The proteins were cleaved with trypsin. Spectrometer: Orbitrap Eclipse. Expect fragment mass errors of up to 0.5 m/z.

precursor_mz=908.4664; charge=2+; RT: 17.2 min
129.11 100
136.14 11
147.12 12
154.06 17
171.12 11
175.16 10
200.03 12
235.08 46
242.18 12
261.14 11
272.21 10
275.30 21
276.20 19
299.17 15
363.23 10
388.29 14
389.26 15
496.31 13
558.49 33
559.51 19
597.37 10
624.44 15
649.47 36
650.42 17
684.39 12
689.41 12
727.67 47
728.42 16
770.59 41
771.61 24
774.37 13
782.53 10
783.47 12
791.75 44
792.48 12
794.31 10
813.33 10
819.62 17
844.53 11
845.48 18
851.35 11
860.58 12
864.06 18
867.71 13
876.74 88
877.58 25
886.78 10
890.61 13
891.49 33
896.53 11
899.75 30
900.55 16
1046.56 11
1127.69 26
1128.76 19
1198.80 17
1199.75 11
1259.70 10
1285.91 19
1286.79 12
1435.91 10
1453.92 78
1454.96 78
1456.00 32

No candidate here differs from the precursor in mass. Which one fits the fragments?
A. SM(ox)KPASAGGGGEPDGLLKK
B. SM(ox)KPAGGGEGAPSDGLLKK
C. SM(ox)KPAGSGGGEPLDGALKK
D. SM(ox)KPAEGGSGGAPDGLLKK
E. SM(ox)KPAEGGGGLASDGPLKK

Answer: A, SM(ox)KPASAGGGGEPDGLLKK.

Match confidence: confident
Fragment assignments:
129.11,y1-H2O
147.12,y1
235.08,b2
275.30,y2
363.23,b3
388.29,y3
558.49,y5
689.41,b7
727.67,y16^2
770.59,y7
771.61,y7 iso1
791.75,y17^2
860.58,b10
899.75,precursor-H2O^2
1046.56,b12
1127.69,y12
1128.76,y12 iso1
1198.80,y13
1199.75,y13 iso1
1285.91,y14
1286.79,y14 iso1
1453.92,y16
1454.96,y16 iso1